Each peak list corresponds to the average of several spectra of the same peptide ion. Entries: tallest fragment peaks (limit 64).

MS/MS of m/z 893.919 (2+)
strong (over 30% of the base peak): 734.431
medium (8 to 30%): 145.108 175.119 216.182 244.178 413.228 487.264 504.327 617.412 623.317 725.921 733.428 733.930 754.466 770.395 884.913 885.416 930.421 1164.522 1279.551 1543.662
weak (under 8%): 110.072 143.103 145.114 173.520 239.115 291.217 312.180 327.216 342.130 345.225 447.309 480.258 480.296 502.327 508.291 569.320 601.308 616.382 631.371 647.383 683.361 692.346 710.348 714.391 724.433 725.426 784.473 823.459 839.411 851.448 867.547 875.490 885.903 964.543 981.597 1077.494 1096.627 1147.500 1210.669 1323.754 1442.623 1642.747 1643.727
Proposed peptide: (+144.10)-VTYDSFC(+57.02)SNGVTHR [0.99]
Mods: an iTRAQ 4-plex tag on the N-terminus and carbamidomethylation on C7; Chemical formula: C73[13C]3H115N22[15N]O25S; Calculated monoisotopic mass: 1785.8226 Da; Backbone bonds with an ion: 12 of 13; Order taken from the database: G10-V11
What each peak is: y1 at 175.119 | y2 at 312.180 | y3 at 413.228 | y5 at 569.320 | y6 at 683.361 | y7 at 770.395 | y8 at 930.421 | y9 at 1077.494 | y10 at 1164.522 | y11 at 1279.551 | y12 at 1442.623 | y13 at 1543.662 | b1 at 244.178 | b2 at 345.225 | b3 at 508.291 | b4 at 623.317 | b5 at 710.348 | y10-NH3 at 1147.500 | b2-H2O at 327.216 | b5-H2O at 692.346 | b6-H2O at 839.411 | a1 at 216.182 | a3 at 480.296 | parent-H2O(2+) at 884.913 | parent-NH3(2+) at 885.416 | int(TH) at 239.115 | H immonium at 110.072 | intact tag at 145.108 | parent-NH3(2+) iso1 at 885.903

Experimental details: The sample under study is from Plasmodium falciparum. MS2 fragmentation method: HCD.